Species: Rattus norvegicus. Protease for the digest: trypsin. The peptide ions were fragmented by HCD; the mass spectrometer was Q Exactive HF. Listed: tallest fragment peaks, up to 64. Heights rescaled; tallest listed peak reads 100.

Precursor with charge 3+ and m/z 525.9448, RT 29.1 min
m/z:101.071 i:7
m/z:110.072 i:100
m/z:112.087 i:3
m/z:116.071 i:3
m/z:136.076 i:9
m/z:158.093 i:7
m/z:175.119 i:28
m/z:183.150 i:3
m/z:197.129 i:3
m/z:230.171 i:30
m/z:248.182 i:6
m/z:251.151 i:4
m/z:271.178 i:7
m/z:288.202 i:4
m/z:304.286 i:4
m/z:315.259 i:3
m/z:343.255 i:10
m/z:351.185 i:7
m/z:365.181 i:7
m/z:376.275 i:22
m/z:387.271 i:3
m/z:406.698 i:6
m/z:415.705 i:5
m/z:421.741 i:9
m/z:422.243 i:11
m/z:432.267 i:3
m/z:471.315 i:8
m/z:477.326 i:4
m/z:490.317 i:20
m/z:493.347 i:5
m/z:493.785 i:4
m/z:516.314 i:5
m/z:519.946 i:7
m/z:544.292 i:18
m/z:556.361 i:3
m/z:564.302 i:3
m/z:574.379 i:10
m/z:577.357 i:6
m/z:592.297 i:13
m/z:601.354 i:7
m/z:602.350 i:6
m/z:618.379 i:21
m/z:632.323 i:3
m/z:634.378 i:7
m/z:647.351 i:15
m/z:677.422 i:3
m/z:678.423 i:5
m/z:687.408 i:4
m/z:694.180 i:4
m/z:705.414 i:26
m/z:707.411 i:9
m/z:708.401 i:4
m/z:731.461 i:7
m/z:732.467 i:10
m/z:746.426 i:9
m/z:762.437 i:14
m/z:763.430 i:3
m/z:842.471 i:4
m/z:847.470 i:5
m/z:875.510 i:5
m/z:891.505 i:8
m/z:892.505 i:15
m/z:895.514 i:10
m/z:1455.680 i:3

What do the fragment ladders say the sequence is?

Converting the precursor at m/z 525.9448 (3+) to neutral mass gives 1574.813 Da.

Start at 19.018 (water plus a proton) and follow the y series from the C-terminus:
y1 175.119: +156.101 = R
y2 288.202: +113.083 = L/I
y3 387.271: +99.069 = V
y4 516.314: +129.043 = E
y5 647.351: +131.037 = M
y6 746.426: +99.075 = V
y7 847.470: +101.044 = T
Delta (MH+ - last y): 728.35 = a gap (residues unknown)

b series, reading in from the N-terminus, initial value a proton (1.007):
b2 432.267: +431.260 = a gap, perhaps A + M, or T + T, after taking off the terminal +229.16
b3 592.297: +160.030 = C(+57.02)

The complement of y 847.470 lies 137.06 from b 592.297: H

Sequence with mass gaps: [431.260]C[Carbamidomethyl]HTVMEVLR. L stands for leucine or isoleucine, which have the same mass.

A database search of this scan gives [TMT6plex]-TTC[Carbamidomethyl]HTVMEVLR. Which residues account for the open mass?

[TMT6plex]-TT weighs 431.258, for the gap of 431.260.
The whole peptide comes to 1574.811 Da, against 1574.813 measured.

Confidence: near certain, 99%
Annotation:
- 110.072: immonium H
- 230.171: tag ion
- 175.119: y1
- 647.351: y5
- 592.297: b3
- 746.426: y6
- 519.946: p-H2O 3+
- 158.093: y1-NH3
- 271.178: y2-NH3
- 365.181: b4 2+
- 406.698: b5-H2O 2+
- 415.705: b5 2+
- 847.470: y7
- 516.314: y4
- 288.202: y2
- 564.302: a3
- 432.267: b2
- 387.271: y3
- 112.087: immonium R-NH3
Likely also present: [TMT6plex]-IFSQHLQNK[TMT6plex], charge 3, m/z 524.98; its peaks: y1 376.275, y2 490.317, b3 577.357, y3 618.379, b4 705.414, y4 731.461, b5 842.471